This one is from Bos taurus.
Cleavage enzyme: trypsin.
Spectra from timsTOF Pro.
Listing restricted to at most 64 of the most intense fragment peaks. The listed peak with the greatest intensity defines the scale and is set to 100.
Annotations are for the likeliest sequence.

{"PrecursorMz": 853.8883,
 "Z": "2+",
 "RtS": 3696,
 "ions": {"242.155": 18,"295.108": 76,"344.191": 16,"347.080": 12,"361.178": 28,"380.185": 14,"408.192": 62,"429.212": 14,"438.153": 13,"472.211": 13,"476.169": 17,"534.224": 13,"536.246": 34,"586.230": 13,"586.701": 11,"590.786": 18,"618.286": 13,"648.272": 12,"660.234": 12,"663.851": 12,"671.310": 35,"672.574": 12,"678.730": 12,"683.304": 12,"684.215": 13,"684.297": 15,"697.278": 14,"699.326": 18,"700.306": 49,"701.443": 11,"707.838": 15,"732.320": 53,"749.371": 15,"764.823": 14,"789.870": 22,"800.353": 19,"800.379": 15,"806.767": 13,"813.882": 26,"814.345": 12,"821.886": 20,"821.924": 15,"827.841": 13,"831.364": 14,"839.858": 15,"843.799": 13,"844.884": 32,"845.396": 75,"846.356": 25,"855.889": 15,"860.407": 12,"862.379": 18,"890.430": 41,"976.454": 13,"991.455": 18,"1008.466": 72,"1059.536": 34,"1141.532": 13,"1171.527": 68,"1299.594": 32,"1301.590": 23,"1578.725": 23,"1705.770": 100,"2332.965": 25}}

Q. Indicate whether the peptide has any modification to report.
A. Yes. To report: oxidation on M1.

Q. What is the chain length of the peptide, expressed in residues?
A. 13 residues in total.

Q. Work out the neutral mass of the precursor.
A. Computed: 1705.762 Da. Method: (m/z − 1.00728) × 2.

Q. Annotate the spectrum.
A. 361.178: y3, 618.286: y5, 732.320: y6, 845.396: y7, 1008.466: y8, 1171.527: y9, 1299.594: y10, 295.108: b2, 408.192: b3, 536.246: b4, 699.326: b5, 862.379: b6, 472.211: y4-NH3, 991.455: y8-NH3, 821.886: precursor-CH4SO²⁺, 844.884: precursor-H2O²⁺

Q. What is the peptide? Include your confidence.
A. M[Oxidation]FLQYYLNEQGER
Confidence: 0.99
Not ruled out: none close

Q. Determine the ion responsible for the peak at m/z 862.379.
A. That's b6 at m/z 862.379, in other words the first 6 residues (MFLQYY), charge 1+.

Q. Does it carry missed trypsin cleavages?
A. Missed sites: 0.

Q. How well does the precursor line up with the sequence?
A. That is an error of -8.8 ppm, since the calculated m/z is 853.8958.

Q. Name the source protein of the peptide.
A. H/ACA ribonucleoprotein complex subunit 3 (NOP10, Q3ZBF2), residues 1 to 13.